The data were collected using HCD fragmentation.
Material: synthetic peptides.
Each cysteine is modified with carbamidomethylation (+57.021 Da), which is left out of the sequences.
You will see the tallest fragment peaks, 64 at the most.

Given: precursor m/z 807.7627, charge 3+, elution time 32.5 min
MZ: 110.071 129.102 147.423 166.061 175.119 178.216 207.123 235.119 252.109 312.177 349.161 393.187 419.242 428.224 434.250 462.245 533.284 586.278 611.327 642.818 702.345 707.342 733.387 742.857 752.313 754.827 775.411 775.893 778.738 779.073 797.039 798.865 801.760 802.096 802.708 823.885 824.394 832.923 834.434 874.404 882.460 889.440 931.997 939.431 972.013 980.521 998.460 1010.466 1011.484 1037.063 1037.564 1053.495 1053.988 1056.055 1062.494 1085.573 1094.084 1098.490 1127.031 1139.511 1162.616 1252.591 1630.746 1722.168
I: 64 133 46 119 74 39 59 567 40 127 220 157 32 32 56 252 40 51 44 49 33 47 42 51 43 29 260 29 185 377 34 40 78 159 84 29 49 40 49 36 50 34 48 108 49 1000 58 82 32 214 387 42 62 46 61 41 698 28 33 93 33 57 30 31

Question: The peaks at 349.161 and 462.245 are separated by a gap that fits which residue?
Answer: Between the peaks lies a gap of 113.084, matching leucine or isoleucine (L/I), for which the residue mass is 113.084.

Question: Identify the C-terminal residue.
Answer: R (arginine).

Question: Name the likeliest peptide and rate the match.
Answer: PHNLPVVQAAQQRELEAVEHR (confidence 0.99)

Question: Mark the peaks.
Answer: 110.071 (imm(H)), 175.119 (y1), 207.123 (a2), 235.119 (b2), 252.109 (int. HN), 312.177 (y2), 349.161 (b3), 434.250 (a4), 462.245 (b4), 611.327 (y5), 775.411 (y20+++), 801.760 (precursor-H2O+++), 802.096 (precursor-H2O+++ isotope), 832.923 (y14++), 882.460 (y15++), 931.997 (y16++), 972.013 (y17-NH3++), 980.521 (y17++), 1037.063 (y18++), 1037.564 (y18++ isotope), 1085.573 (y19-NH3++), 1094.084 (y19++), 1162.616 (y20++)